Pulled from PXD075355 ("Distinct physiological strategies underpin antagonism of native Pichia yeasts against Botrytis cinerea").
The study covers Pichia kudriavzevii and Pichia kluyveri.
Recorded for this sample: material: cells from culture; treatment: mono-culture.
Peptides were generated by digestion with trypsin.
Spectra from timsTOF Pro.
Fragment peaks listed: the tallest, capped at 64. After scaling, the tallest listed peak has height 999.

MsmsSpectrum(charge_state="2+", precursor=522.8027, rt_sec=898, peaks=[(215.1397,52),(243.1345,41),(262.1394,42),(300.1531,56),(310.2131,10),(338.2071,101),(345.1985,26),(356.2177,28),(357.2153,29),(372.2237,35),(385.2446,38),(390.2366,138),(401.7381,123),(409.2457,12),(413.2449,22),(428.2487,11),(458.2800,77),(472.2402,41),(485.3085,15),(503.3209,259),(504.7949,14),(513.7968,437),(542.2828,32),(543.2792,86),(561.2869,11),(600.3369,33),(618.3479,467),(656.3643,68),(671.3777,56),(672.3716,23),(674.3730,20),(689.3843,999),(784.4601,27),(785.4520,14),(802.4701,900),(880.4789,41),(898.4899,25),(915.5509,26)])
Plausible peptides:
1) ELLADIKDK (confidence 99%)
Elemental formula: C46H81N11O16; Mass error: +4.4 ppm; Matched intensity: 92%; Bonds covered: 8 of 8; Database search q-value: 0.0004; Protein match: glucan 1,3-beta-glucosidase (BOH78_2598, A0A099P0V1); Residues: 143-151; Stretches of unproven order: none
Ions assigned: y2 +DK at 262.1394, y3 +K at 390.2366, y4 +I at 503.3209, y5 +D at 618.3479, y6 +A at 689.3843, y6²⁺ at 345.1985, y7 +L at 802.4701, y7²⁺ at 401.7381, y8 +L at 915.5509, y8²⁺ at 458.2800, b2 +EL at 243.1345, b3 +L at 356.2177, b5 +AD at 542.2828, b8 +IKD at 898.4899, y3-H2O at 372.2237, y4-H2O at 485.3085, y5-H2O at 600.3369, y6-H2O at 671.3777, y7-H2O at 784.4601, b3-H2O at 338.2071, b4-H2O at 409.2457, b8-H2O at 880.4789, a2 at 215.1397, precursor-H2O²⁺ at 513.7968, int DIK at 357.2153, int ADIK at 428.2487, int DIKD at 472.2402